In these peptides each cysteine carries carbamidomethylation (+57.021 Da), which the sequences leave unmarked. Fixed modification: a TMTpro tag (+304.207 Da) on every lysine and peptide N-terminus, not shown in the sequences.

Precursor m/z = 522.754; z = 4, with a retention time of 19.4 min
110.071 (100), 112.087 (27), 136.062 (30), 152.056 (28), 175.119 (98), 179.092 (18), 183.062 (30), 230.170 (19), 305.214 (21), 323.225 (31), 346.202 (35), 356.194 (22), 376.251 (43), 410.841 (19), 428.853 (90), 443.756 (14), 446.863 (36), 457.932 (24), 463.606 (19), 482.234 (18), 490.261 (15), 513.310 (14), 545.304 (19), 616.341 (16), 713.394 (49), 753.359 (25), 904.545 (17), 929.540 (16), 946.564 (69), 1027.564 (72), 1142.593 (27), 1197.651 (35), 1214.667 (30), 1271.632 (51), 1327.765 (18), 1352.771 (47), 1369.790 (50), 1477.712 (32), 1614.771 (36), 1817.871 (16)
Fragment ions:
175.119: y1
545.304: y5
616.341: y6
713.394: y7
1027.564: y10
1142.593: y11
1271.632: y12
376.251: b1
513.310: b2
356.194: y3-17
1477.712: y14-98
1614.771: y15-98
482.234: b6-98^2+
110.071: imm. H
112.087: imm. R-17
305.214: cleaved tag
Assignment: AHS(+79.97)HEDASRPAATPTR
Confidence: 0.99
Modified residues: phosphorylation on S3 | Cleavages seen: 9 of 15 | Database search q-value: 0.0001 | Stretches of unproven order: S3-H4, A7-R9, A12-T15

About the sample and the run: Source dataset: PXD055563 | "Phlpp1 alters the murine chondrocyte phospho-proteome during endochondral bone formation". The origin of the sample is Mus musculus. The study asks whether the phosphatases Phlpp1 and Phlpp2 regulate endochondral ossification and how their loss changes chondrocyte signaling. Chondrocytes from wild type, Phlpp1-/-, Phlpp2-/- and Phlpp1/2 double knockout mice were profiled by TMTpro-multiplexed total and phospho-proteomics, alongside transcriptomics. The sample: material: chondrocytes; extract: phosphopeptide enriched (Fe-NTA); fraction: 05. The proteins were cleaved with trypsin. The instrument in this experiment was Orbitrap Fusion Lumos.